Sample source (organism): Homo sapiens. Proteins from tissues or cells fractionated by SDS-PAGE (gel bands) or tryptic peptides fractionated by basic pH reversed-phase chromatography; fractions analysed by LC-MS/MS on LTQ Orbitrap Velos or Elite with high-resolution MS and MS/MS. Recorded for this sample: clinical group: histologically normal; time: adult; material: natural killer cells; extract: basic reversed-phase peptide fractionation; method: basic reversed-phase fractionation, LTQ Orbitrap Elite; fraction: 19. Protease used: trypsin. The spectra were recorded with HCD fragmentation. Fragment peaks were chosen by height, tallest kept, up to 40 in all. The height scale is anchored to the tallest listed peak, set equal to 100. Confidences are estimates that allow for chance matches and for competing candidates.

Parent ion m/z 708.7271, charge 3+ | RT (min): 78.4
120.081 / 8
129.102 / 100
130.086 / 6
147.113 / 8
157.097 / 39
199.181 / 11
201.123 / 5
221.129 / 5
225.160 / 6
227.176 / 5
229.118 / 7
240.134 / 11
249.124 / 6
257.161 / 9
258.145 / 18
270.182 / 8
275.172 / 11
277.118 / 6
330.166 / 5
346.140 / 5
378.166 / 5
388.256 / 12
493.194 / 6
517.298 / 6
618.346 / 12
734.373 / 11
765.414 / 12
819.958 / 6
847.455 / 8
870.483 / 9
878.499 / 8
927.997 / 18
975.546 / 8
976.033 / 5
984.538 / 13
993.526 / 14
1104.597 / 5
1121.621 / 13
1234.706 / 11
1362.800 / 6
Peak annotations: immonium F = 120.081 | a1 = 129.102 | y1-NH3 = 130.086 | y1 = 147.113 | b1 = 157.097 | internal LD-CO = 201.123 | internal TF-CO = 221.129 | internal LD = 229.118 | internal TF = 249.124 | y2-H2O = 257.161 | y2-NH3 = 258.145 | b2 = 270.182 | y2 = 275.172 | internal FE = 277.118 | internal LDT = 330.166 | internal TFE = 378.166 | y3 = 388.256 | internal DTFE = 493.194 | y4 = 517.298 | y5 = 618.346 | y6 = 765.414 | y13^2 = 819.958 | y14^2 = 870.483 | y7 = 878.499 | y15^2 = 927.997 | y16-NH3^2 = 976.033 | y16^2 = 984.538 | y8 = 993.526 | y9-NH3 = 1104.597 | y9 = 1121.621 | y10 = 1234.706 | y11 = 1362.800
Sequence: (carb)-ILDTFEKLKDLFTELQK
Match probability: 99%
Modifications: carbamylation on the N-terminus
Chemical formula: C98H158N22O30
Calculated monoisotopic mass: 2123.1514 Da
Intensity explained: 86%
Source protein: Integrin alpha-L (ITGAL, P20701)
Position in protein: 313-329
Residues whose order the peaks leave open: F5-E6